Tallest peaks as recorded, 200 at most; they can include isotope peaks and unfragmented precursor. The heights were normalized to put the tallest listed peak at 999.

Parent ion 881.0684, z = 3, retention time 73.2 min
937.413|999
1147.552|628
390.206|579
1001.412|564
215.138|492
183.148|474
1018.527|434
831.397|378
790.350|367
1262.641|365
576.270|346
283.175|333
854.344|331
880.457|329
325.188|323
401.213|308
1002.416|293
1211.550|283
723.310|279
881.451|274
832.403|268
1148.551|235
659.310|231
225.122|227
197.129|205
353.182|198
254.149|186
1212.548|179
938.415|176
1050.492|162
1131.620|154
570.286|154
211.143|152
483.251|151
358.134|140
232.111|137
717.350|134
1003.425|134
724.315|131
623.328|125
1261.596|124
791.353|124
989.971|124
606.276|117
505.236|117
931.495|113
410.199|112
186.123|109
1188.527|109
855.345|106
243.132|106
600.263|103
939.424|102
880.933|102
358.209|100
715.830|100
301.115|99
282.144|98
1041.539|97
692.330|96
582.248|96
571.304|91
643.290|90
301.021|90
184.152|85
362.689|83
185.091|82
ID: ELGAGGDPGKAESFNPIFMM[Oxidation]ADSGAR
ID confidence: 0.85
Mods: oxidation on M20; Chemical formula: C112H173N31O39S2; Calculated monoisotopic mass: 2640.1948 Da; Error: -4.3 ppm; Bond coverage: 9 of 25; Protein: DNA-directed RNA polymerase subunit beta' (rpoC, A0A0K2G9J9); Position in protein: 688-713; Protein's organism: Nitrospira moscoviensis; Neutral mass: 2640.183 Da; Stretches of unproven order: E1-L2, G3-D7, P8-N15, P16-I17, S23-R26
Marked peaks:
390.206,y4
505.236,y5
576.270,y6
723.310,y7
854.344,y8
1001.412,y9
1211.550,y11
606.276,y11²⁺
243.132,b2
600.263,b7
715.830,b15²⁺
659.310,y7-CH4SO
790.350,y8-CH4SO
937.413,y9-CH4SO
1050.492,y10-CH4SO
1147.552,y11-CH4SO
1261.596,y12-CH4SO
225.122,b2-H2O
282.144,b3-H2O
353.182,b4-H2O
410.199,b5-H2O
582.248,b7-H2O
215.138,a2
283.175,int PGK
301.115,int AGGD
325.188,int NPI
358.209,int PIF
483.251,int PGKAE
570.286,int PGKAES
724.315,y7 13C
791.353,y8-CH4SO 13C
855.345,y8 13C
938.415,y9-CH4SO 13C
939.424,y9-CH4SO 13C2
1002.416,y9 13C
1003.425,y9 13C2
1148.551,y11-CH4SO 13C
1212.548,y11 13C

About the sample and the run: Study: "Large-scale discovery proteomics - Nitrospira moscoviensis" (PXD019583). Species: Nitrospira moscoviensis. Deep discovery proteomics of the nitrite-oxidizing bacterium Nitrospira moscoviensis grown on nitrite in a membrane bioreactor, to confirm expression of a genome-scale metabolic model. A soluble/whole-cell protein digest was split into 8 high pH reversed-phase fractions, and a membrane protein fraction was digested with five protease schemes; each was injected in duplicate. Recorded for this sample: run type: fraction series; strain: M-1; genome: NZ_CP011801.1; material: cells; medium: NOB mineral salts medium with nitrite; setting: membrane bioreactor, steady state; extract: soluble protein fraction, high pH reversed-phase fractionated; fraction: high pH fraction 6. Proteolysis was carried out with trypsin. Instrument of acquisition: Q Exactive.